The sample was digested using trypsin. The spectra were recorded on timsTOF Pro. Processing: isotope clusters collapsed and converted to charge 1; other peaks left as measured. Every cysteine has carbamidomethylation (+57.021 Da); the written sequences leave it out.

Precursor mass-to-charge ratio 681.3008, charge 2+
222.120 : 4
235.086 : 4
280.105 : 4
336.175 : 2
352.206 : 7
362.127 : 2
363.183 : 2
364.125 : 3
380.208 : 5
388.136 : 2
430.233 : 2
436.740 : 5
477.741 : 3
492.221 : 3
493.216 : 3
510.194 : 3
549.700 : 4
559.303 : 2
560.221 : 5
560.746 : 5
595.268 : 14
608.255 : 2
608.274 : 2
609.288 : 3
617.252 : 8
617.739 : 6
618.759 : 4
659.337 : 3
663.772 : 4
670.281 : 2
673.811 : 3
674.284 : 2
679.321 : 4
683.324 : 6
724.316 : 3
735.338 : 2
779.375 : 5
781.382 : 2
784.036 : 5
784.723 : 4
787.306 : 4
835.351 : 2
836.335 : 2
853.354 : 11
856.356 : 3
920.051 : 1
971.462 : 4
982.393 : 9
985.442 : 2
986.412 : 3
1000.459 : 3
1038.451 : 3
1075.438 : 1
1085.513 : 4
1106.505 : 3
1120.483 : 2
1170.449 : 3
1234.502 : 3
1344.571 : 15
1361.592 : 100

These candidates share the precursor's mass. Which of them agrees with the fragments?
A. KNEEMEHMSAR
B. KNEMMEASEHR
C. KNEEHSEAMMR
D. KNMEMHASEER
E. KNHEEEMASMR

E: KNHEEEMASMR.

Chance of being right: 0.99
Fragment matches:
a3 352.206
b3-17 363.183
b3 380.208
int. EEE 388.136
b4-17 492.221
int. NHEE 510.194
y9^2 560.221
y5 595.268
y10-18^2 608.255
y10^2 617.252
y6 724.316
y7-18 835.351
y7-17 836.335
y7 853.354
y8 982.393
b10-17 1170.449
precursor 1361.592